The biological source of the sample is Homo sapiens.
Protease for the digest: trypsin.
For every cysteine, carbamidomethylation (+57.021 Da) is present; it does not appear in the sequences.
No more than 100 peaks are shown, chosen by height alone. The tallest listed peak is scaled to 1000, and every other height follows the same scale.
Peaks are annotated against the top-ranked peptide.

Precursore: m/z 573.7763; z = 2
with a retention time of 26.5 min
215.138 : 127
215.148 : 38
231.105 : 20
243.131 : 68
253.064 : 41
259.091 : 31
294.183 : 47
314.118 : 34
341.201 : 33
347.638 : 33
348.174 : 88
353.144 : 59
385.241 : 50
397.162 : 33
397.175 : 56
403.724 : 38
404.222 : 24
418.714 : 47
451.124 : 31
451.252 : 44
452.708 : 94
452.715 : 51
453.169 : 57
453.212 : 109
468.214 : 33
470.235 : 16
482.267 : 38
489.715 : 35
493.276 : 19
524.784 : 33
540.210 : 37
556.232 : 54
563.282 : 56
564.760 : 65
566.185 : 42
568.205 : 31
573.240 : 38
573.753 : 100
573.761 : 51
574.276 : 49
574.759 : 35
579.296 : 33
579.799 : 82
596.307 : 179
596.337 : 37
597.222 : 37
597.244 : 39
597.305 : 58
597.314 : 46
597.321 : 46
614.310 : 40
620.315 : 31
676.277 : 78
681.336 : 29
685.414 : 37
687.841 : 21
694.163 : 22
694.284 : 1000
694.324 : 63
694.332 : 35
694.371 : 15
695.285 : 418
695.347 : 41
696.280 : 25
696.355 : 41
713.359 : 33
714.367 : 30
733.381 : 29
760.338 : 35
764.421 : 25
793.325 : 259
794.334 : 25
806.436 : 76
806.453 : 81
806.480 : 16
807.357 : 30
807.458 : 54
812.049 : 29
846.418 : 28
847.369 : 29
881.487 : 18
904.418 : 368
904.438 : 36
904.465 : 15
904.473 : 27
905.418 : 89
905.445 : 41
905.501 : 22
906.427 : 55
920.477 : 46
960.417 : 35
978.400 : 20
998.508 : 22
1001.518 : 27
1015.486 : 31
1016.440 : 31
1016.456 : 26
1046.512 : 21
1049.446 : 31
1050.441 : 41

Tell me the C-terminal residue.
K, that is, lysine.

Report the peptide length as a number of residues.
Residues: 10.

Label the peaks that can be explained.
215.138 a2
243.131 b2
347.638 y6(2+)
403.724 y8-H3PO4(2+)
404.222 y8-H3PO4(2+) iso1
451.124 int PGES(ph)
452.715 y8(2+)
524.784 parent-H3PO4(2+)
540.210 y4
564.760 parent-H2O(2+)
596.307 y6-H3PO4
597.222 y5
676.277 y6-H2O
694.284 y6
806.436 y8-H3PO4
807.357 y7
904.418 y8
1016.440 y9-NH3

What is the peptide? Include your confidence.
IEPIPGES(ph)PK (prob. 99%)

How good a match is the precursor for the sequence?
The calculated m/z is 573.7758, so the error is +1.0 ppm.

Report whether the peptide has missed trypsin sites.
No missed cleavages.